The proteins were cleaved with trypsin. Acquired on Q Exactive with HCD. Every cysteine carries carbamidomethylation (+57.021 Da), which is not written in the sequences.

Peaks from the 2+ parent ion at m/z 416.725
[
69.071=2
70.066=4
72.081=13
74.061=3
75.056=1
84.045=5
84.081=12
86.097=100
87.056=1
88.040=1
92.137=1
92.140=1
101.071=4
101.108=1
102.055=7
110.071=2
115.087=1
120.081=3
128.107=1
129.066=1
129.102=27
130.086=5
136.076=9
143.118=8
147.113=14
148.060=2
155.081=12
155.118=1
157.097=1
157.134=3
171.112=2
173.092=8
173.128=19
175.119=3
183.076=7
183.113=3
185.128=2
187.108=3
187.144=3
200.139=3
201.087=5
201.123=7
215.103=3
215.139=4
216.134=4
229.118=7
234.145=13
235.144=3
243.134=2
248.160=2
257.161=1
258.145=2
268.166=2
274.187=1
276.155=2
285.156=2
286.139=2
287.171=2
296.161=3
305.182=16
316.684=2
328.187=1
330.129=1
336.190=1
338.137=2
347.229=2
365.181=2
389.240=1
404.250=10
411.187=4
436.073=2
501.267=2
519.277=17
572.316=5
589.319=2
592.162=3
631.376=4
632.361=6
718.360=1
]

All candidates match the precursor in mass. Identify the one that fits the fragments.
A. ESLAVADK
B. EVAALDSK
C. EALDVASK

The answer is C, EALDVASK. How many b and y ions does each candidate match? 1 for A, 3 for B and 8 for C.

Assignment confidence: 99%
Interpreted peaks:
72.08	imm(V)
84.05	imm(E-18)
84.08	imm(K-17)
86.10	imm(L/I)
88.04	imm(D)
101.11	imm(K)
102.06	a1
129.10	y1-18
130.09	y1-17
143.12	int VA-28
147.11	y1
157.13	int AL-28
171.11	int VA
173.09	a2
183.08	b2-18
185.13	int AL
187.11	int DV-28
201.09	b2
201.12	int LD-28
215.10	int DV
216.13	y2-18
229.12	int LD
234.15	y2
258.15	int VAS
286.14	int DVA
287.17	y3-18
296.16	b3-18
305.18	y3
316.68	y6^2
328.19	int LDV
404.25	y4
411.19	b4-18
501.27	y5-18
519.28	y5
632.36	y6